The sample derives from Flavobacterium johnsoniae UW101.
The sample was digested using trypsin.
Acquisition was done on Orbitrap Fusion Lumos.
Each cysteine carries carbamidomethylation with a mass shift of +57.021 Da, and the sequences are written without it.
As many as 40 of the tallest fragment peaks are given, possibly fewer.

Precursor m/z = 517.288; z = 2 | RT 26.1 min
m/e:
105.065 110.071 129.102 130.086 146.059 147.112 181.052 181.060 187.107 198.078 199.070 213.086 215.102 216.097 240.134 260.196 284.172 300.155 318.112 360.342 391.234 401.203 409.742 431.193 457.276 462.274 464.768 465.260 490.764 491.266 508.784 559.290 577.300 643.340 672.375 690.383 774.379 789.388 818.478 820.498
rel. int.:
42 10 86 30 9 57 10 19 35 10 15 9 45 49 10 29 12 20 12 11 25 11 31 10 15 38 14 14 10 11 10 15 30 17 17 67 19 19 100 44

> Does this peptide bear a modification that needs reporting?
No.

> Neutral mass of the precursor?
It is 1032.561 Da, since (m/z − 1.00728) × 2 gives that value.

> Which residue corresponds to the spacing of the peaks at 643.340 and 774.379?
The spacing of 131.039 matches methionine (M), whose residue mass is 131.040.

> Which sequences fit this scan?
{"SQKLDAMLK": 0.99}

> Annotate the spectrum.
147.112 -> y1 +K; 260.196 -> y2 +L; 391.234 -> y3 +M; 462.274 -> y4 +A; 577.300 -> y5 +D; 690.383 -> y6 +L; 818.478 -> y7 +K; 409.742 -> y7++; 216.097 -> b2 +SQ; 457.276 -> b4 +KL; 643.340 -> b6 +DA; 774.379 -> b7 +M; 129.102 -> y1-H2O; 130.086 -> y1-NH3; 559.290 -> y5-H2O; 672.375 -> y6-H2O; 464.768 -> y8-H2O++; 465.260 -> y8-NH3++; 199.070 -> b2-NH3; 300.155 -> internal LDA; 318.112 -> internal DAM; 431.193 -> internal LDAM

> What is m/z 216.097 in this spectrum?
The signal at m/z 216.097 is annotated b2: the first 2 residues (SQ), charge 1+.